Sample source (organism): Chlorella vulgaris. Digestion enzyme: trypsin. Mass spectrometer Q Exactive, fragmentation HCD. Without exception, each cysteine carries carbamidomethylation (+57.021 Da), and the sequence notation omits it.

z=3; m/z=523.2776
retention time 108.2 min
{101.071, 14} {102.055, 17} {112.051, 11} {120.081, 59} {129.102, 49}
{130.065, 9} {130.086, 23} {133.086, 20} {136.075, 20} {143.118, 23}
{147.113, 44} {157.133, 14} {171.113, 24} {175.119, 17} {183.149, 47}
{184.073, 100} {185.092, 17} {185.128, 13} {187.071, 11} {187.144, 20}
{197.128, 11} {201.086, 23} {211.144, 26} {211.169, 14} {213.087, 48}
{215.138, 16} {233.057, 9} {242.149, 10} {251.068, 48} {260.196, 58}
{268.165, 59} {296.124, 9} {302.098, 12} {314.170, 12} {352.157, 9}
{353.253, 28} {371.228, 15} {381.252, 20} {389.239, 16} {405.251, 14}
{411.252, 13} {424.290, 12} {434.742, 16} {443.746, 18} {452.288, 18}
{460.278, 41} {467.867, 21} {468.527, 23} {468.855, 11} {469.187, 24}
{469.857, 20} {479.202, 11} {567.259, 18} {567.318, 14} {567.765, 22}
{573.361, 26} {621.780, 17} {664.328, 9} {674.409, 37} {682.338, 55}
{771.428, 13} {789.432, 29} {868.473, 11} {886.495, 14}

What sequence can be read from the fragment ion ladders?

With m/z 523.2776 and charge 3+, the precursor has a neutral mass of 1566.811 Da.

The y series is read from the C-terminus and starts from water plus a proton (19.018):
y1 147.113: +128.095 = K
y2 260.196: +113.083 = L/I
y3 389.239: +129.043 = E
y4 460.278: +71.039 = A
y5 573.361: +113.083 = L/I
y6 674.409: +101.048 = T
y7 789.432: +115.023 = D
y8 886.495: +97.063 = P
How far from the last y ion to MH+? 681.32 = a gap (residues unknown)

Stepping through the b ions from the N-terminus, beginning from a proton (1.007):
b2 211.144: +210.137 = a gap that may be L/I + P (this step gives no order)
b3 268.165: +57.021 = G
b4 381.252: +113.087 = L/I
b5 452.288: +71.036 = A
b6 567.318: +115.030 = D
b7 682.338: +115.020 = D

Together the steps give <210.137>GLADDPDTLAELK, with each open stretch written as its mass. L is written for L/I.

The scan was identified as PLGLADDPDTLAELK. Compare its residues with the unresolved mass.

- PL: calculated 210.137, observed 210.137
Its calculated mass is 1566.814 Da, and the precursor gives 1566.811.

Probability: 99%
Interpreted peaks: 147.113 -> y1, 260.196 -> y2, 389.239 -> y3, 460.278 -> y4, 573.361 -> y5, 674.409 -> y6, 789.432 -> y7, 886.495 -> y8, 443.746 -> y8++, 211.144 -> b2, 268.165 -> b3, 381.252 -> b4, 452.288 -> b5, 567.318 -> b6, 682.338 -> b7, 129.102 -> y1-H2O, 130.086 -> y1-NH3, 371.228 -> y3-H2O, 771.428 -> y7-H2O, 868.473 -> y8-H2O, 434.742 -> y8-H2O++, 664.328 -> b7-H2O, 183.149 -> a2, 353.253 -> a4, 424.290 -> a5, 143.118 -> int LG-CO, 157.133 -> int LA-CO, 171.113 -> int LG, 185.092 -> int DP-CO, 185.128 -> int LA, 187.071 -> int AD, 187.144 -> int TL-CO, 197.128 -> int TL-H2O, 201.086 -> int AE, 213.087 -> int DP, 215.138 -> int TL, 242.149 -> int GLA, 302.098 -> int ADD, 314.170 -> int LAE, 102.055 -> imm. E